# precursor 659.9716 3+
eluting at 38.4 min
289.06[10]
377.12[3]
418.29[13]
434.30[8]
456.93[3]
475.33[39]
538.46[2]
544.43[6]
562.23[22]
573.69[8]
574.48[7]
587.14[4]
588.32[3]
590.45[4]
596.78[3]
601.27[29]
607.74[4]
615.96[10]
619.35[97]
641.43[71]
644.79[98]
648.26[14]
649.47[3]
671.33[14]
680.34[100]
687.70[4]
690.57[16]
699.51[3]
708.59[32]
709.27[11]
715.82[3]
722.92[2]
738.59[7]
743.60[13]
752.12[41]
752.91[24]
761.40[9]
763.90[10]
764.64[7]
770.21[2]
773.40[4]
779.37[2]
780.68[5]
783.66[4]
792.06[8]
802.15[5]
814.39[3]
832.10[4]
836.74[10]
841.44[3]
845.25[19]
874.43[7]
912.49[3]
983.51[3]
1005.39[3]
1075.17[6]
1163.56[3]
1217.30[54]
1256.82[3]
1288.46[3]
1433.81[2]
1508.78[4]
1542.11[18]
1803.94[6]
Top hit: GVGYGP[+15.9949]GGGSGAAAAAAAGSGEGGR
Confidence: 65%
Observed mass: 1976.893 Da
Interpreted peaks:
289.06[10] "y_3"
377.12[3] "b_4"
418.29[13] "y_4"
434.30[8] "b_5"
456.93[3] "n/a"
475.33[39] "y_5"
538.46[2] "b_14++"
544.43[6] "y_6-H2O"
562.23[22] "y_6"
573.69[8] "n/a"
574.48[7] "n/a"
587.14[4] "n/a"
588.32[3] "n/a"
590.45[4] "n/a"
596.78[3] "n/a"
601.27[29] "y_7-H2O"
607.74[4] "n/a"
615.96[10] "n/a"
619.35[97] "y_7"
641.43[71] "n/a"
644.79[98] "b_17++"
648.26[14] "n/a"
649.47[3] "n/a"
671.33[14] "b_18-H2O++"
680.34[100] "b_18++"
687.70[4] "n/a"
690.57[16] "y_8"
699.51[3] "n/a"
708.59[32] "b_19++"
709.27[11] "n/a"
715.82[3] "n/a"
722.92[2] "n/a"
738.59[7] "n/a"
743.60[13] "b_20-H2O++"
752.12[41] "b_20++"
752.91[24] "n/a"
761.40[9] "y_9"
763.90[10] "y_20-H2O++"
764.64[7] "n/a"
770.21[2] "n/a"
773.40[4] "n/a"
779.37[2] "n/a"
780.68[5] "n/a"
783.66[4] "n/a"
792.06[8] "n/a"
802.15[5] "n/a"
814.39[3] "y_10-H2O"
832.10[4] "n/a"
836.74[10] "b_22-H2O++"
841.44[3] "n/a"
845.25[19] "b_22++"
874.43[7] "n/a"
912.49[3] "n/a"
983.51[3] "n/a"
1005.39[3] "n/a"
1075.17[6] "n/a"
1163.56[3] "n/a"
1217.30[54] "n/a"
1256.82[3] "n/a"
1288.46[3] "b_17"
1433.81[2] "n/a"
1508.78[4] "n/a"
1542.11[18] "n/a"
1803.94[6] "b_24"

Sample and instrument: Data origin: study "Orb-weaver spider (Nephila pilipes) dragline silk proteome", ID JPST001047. The sample was sourced from Nephila pilipes. Experimental condition: material: dragline silk. Digestion protease: trypsin. Acquisition instrument: LTQ Orbitrap. Fragment masses are of low resolution, good to about 0.5 m/z.